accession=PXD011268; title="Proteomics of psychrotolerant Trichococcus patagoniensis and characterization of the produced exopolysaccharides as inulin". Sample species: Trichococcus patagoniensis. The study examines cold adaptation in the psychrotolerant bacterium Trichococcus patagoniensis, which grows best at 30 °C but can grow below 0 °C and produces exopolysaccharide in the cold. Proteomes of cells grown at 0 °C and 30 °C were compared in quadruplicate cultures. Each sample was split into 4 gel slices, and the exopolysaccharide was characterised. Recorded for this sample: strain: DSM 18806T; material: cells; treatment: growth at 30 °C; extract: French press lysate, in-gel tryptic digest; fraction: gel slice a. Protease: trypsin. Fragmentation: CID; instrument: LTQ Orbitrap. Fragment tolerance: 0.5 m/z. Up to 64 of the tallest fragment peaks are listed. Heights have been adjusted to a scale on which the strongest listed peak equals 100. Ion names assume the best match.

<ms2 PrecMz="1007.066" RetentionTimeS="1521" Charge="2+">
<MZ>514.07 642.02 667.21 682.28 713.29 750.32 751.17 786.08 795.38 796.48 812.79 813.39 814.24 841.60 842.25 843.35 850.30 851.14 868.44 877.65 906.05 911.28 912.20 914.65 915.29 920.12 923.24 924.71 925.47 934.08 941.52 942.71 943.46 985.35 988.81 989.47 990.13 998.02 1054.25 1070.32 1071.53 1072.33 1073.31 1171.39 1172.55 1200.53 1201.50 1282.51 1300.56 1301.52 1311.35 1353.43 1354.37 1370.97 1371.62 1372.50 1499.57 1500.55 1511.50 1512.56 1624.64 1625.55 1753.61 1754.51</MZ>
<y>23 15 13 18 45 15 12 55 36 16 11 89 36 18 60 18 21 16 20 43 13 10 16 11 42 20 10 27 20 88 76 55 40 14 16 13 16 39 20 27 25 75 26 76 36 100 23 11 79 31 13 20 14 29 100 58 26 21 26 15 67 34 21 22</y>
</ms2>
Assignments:
m/z 813.39: y7
m/z 941.52: y8 +K
m/z 1070.32: y9 +E
m/z 1171.39: y10 +T
m/z 1300.56: y11 +E
m/z 1371.62: y12 +A
m/z 1499.57: y13 +K
m/z 750.32: y13^2+
m/z 786.08: y14^2+ +A
m/z 850.30: y15^2+ +E
m/z 514.07: b5
m/z 713.29: b7 +KA
m/z 842.25: b8 +E
m/z 943.46: b9 +T
m/z 1072.33: b10 +E
m/z 1200.53: b11 +K
m/z 1511.50: b14 +PTL
m/z 1624.64: b15 +I
m/z 1753.61: b16 +E
m/z 934.08: b17^2+ +I
m/z 1282.51: y11-H2O
m/z 1054.25: b10-H2O
m/z 998.02: p-H2O^2+
m/z 814.24: y7 M+1
m/z 843.35: b8 M+1
m/z 942.71: y8 M+1
m/z 1073.31: b10 M+1
m/z 1172.55: y10 M+1
m/z 1201.50: b11 M+1
m/z 1301.52: y11 M+1
m/z 1372.50: y12 M+1
m/z 1500.55: y13 M+1
m/z 1512.56: b14 M+1
m/z 1625.55: b15 M+1
m/z 1754.51: b16 M+1
Putative IDs:
- AIEEAKAETEKPTLIEIK (prob. 0.99)
Mods: none
Formula: C89H153N21O31
Calculated mass: 2012.1041 Da
Backbone bonds with an ion: 13 of 17
Protein's organism: Trichococcus patagoniensis
Measured neutral mass: 2012.117 Da
Residues whose order the peaks leave open: A1-E3, P12-L14